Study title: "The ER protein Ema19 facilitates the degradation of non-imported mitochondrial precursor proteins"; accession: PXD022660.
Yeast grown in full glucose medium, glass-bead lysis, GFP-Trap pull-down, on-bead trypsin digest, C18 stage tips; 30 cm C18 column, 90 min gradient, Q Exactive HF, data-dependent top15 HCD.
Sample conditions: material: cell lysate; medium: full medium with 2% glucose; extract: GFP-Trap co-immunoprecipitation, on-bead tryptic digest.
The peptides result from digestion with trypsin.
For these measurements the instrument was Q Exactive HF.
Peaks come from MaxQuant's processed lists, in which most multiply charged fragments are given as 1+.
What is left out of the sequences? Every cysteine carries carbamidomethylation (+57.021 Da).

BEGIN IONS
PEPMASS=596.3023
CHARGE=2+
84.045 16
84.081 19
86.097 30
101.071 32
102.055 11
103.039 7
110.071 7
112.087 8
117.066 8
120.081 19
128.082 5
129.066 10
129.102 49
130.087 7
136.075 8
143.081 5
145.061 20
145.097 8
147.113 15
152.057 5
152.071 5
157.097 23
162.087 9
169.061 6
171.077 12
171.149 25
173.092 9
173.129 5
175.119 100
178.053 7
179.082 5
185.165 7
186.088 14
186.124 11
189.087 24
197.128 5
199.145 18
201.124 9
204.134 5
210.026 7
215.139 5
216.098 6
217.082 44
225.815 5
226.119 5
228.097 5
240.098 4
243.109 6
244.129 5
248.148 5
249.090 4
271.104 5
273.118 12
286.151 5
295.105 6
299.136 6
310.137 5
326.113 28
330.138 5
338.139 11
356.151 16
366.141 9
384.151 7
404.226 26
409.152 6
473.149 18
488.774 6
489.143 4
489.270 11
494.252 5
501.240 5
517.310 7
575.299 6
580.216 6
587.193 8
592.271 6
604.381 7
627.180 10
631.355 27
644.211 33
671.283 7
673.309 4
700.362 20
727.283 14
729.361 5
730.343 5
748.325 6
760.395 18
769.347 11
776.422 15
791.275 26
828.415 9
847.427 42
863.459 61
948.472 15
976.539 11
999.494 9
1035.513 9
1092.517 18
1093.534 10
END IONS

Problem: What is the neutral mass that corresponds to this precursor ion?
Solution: 1190.590 Da, obtained as 2 × (m/z − 1.00728).

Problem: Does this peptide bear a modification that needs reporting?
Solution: Negative.

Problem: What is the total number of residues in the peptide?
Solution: 11 residues.

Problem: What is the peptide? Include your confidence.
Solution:
1) VGSTSENITQR | confident

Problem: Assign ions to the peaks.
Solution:
- immonium E-H2O, 84.045
- immonium L/I, 86.097
- immonium Q, 101.071
- immonium E, 102.055
- immonium R-NH3, 112.087
- a2, 129.102
- b2, 157.097
- y1, 175.119
- b3-H2O, 226.119
- b3, 244.129
- y2-NH3, 286.151
- y3, 404.226
- y4, 517.310
- y5, 631.355
- y6, 760.395
- y7, 847.427
- y8, 948.472
- y9, 1035.513